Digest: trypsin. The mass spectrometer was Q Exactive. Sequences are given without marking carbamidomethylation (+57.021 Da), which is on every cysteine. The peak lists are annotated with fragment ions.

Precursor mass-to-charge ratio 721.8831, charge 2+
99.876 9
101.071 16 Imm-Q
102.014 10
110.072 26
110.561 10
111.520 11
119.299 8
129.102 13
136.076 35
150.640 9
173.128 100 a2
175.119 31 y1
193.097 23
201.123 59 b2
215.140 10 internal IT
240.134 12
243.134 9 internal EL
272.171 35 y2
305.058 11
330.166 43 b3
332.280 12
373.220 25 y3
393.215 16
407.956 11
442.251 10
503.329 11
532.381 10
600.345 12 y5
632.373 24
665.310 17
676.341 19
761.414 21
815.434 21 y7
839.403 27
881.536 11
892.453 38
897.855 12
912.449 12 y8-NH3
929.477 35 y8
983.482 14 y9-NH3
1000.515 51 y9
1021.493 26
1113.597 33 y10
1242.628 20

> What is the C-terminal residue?
Arginine (R).

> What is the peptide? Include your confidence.
TVELANSQNITPR
P(correct): 99%
Alternative assignments: -
Likely also present: LSGYEMEESIKR (2+), giving y4 503.329, y5 632.373, y6 761.414, y7 892.453, y8 1021.493